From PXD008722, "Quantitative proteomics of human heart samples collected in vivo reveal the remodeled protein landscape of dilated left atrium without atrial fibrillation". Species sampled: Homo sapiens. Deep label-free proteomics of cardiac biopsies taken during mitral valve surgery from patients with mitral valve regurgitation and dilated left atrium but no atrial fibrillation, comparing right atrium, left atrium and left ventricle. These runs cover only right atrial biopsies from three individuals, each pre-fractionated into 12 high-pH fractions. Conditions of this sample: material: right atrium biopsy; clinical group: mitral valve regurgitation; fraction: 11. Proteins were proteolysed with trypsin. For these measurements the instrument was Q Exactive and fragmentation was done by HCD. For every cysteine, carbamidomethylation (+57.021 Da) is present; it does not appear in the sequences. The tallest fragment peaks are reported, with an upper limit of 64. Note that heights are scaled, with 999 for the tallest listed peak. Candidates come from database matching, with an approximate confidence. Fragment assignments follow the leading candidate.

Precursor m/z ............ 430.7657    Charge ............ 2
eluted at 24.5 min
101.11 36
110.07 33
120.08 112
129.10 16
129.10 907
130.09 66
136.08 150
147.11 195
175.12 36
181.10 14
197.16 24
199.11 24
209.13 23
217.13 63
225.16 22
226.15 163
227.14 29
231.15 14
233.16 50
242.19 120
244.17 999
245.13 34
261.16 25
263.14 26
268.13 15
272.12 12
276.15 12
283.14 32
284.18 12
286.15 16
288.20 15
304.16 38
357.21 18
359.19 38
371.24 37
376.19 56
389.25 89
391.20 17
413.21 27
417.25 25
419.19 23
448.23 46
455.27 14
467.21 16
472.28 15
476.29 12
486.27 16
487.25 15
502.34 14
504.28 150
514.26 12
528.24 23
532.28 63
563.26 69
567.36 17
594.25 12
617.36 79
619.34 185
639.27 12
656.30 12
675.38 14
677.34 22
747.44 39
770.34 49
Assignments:
147.11 → y1
244.17 → y2
359.19 → y3
472.28 → y4
619.34 → y5
747.44 → y6
242.19 → b2
389.25 → b3
502.34 → b4
617.36 → b5
129.10 → y1-H2O
130.09 → y1-NH3
226.15 → y2-H2O
227.14 → y2-NH3
225.16 → b2-NH3
371.24 → b3-H2O
233.16 → int FI-CO
261.16 → int FI
376.19 → int FID
504.28 → int KFID
101.11 → immonium K
120.08 → immonium F
ID: LKFIDPK
Match probability: 99%
Competing matches: none close
Modified residues: none | Elemental formula: C42H69N9O10 | Mass error: +0.1 ppm | Explained intensity: 75% | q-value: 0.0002 | Measured neutral mass: 859.517 Da | Order taken from the database: none